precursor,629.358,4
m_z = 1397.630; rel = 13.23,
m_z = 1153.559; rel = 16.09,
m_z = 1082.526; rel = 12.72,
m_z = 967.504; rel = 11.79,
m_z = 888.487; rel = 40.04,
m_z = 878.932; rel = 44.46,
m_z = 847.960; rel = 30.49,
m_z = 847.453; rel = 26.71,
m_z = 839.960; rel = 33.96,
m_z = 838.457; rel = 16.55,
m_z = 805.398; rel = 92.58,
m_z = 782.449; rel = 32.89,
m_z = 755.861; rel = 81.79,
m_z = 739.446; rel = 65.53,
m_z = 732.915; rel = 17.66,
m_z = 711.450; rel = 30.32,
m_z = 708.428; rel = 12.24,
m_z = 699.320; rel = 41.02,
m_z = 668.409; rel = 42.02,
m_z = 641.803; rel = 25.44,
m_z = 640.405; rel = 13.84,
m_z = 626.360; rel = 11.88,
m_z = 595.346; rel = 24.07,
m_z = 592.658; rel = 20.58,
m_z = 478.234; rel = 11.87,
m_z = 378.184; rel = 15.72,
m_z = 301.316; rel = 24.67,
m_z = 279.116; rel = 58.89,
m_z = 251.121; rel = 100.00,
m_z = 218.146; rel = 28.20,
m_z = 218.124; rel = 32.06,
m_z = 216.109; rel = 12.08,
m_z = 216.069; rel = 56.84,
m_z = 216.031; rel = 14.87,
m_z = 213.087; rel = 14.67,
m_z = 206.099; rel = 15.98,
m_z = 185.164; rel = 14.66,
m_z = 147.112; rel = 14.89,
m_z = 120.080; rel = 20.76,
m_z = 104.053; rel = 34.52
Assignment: LVREVAAPDVGRMGIEILSFTIK
Match probability: 0.90
Modifications: none
Calculated monoisotopic mass: 2513.4040 Da
Bond coverage: 10 of 22
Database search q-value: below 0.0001
Stretches of unproven order: L1-A6, G11-R12, M13-E16, S19-I22
Interpreted peaks:
104.05 imm. M
120.08 imm. F
147.11 y1
185.16 a2
592.66 y16³⁺
595.35 y5
626.36 y11²⁺
668.41 b6
708.43 y6
711.45 a7
732.92 y13²⁺
739.45 b7
782.45 y14²⁺
838.46 b16-H2O²⁺
839.96 y15²⁺
847.45 b16²⁺
847.96 b16²⁺ M+1
888.49 y16²⁺

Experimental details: Biological source: Mus musculus. Sample conditions: strain: C57BL/10J; extract: SDS lysate, MED FASP LysC and trypsin digest. Protease for the digest: trypsin. Note that the data were acquired on Q Exactive HF with HCD fragmentation.